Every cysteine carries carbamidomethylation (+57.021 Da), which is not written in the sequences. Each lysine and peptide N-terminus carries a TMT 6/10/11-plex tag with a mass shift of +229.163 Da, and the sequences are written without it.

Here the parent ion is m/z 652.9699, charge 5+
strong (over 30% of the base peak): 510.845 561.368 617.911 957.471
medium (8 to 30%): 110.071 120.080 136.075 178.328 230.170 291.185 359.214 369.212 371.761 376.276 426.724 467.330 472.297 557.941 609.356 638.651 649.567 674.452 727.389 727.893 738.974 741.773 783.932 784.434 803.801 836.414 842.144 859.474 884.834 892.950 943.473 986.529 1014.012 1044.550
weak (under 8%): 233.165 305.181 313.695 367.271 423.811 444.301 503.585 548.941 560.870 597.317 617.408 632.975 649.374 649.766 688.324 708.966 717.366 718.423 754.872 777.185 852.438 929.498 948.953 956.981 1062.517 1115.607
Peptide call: EIHQDWANREYIEIITSSIKK
Posterior probability: 99%
Mods: only the fixed ones
Calculated mass: 3259.8173 Da
Explained intensity: 71%
Source protein: Protein BRICK1 (BRK1, Q8WUW1)
Location: 11-31
Precursor neutral mass: 3259.813 Da
Stretches of unproven order: A7-E10
Assigned peaks:
m/z 110.071: immonium H
m/z 136.075: immonium Y
m/z 230.170: intact tag
m/z 305.181: b3^2+
m/z 359.214: b1
m/z 367.271: y2^2+
m/z 369.212: b4^2+
m/z 376.276: y1
m/z 423.811: y3^2+
m/z 426.724: b5^2+
m/z 444.301: a2
m/z 467.330: y4^2+
m/z 472.297: b2
m/z 503.585: b10^3+
m/z 510.845: y5^2+
m/z 557.941: b11^3+
m/z 561.368: y6^2+
m/z 609.356: b3
m/z 617.911: y7^2+
m/z 638.651: b13^3+
m/z 649.374: prec-H2O^5+
m/z 649.567: prec-NH3^5+
m/z 649.766: prec-NH3^5+ iso1
m/z 674.452: y8^2+
m/z 738.974: y9^2+
m/z 741.773: y15^3+
m/z 754.872: b10^2+
m/z 803.801: y16^3+
m/z 836.414: b11^2+
m/z 842.144: y17^3+
m/z 852.438: b5
m/z 884.834: y18^3+
m/z 892.950: b12^2+
m/z 948.953: b13-NH3^2+
m/z 957.471: b13^2+
m/z 1014.012: b14^2+

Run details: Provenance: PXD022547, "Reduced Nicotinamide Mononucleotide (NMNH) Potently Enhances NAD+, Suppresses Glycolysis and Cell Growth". Source species: Homo sapiens. Experimental condition: material: cultured cells. The protease here was trypsin. Acquired on Orbitrap Fusion Lumos with HCD.